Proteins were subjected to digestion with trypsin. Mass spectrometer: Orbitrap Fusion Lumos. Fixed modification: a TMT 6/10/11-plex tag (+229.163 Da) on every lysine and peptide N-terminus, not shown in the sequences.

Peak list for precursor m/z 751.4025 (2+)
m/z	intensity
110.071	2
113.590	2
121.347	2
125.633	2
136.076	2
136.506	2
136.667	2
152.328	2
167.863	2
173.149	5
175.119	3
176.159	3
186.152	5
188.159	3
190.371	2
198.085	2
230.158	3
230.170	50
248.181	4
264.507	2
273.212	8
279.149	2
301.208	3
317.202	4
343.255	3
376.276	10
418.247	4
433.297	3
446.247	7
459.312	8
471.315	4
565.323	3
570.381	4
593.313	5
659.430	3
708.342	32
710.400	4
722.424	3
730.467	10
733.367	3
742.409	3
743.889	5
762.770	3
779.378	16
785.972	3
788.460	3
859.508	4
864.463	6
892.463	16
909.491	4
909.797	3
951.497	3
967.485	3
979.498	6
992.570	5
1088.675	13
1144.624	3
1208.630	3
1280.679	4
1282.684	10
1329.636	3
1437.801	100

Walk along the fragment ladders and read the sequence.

Precursor m/z 751.4025 at 2+ works out to 1500.790 Da neutral mass.

From the N-terminus, the b series, with one proton (1.007) as its origin:
b1 317.202: +316.195 = S with the terminal +229.16
b2 446.247: +129.045 = E
b3 593.313: +147.066 = F
b4 708.342: +115.029 = D
b5 779.378: +71.036 = A
b6 892.463: +113.085 = L/I
b7 979.498: +87.035 = S
Subtract the last b ion from the whole peptide (MH+, less water): 504.29 = a gap, perhaps K(+229.16) + M(+15.99)

Together the steps give SEFDALS[504.29], with each open stretch written as its mass. L is written for L/I.

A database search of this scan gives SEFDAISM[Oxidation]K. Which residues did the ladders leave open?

The gap of 504.29 is M[Oxidation]K[TMT6plex], calculated 504.293.
Its calculated mass is 1500.790 Da, and the precursor gives 1500.790.

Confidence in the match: 0.99
Marked peaks: tag ion (230.170), b1 (317.202), y1 (376.276), a2 (418.247), b2 (446.247), y2-CH4SO (459.312), a3 (565.323), b3 (593.313), y4-CH4SO (659.430), b4 (708.342), y5-CH4SO (730.467), b5 (779.378), a6 (864.463), b6 (892.463), y6 (909.491), a7 (951.497), b7 (979.498)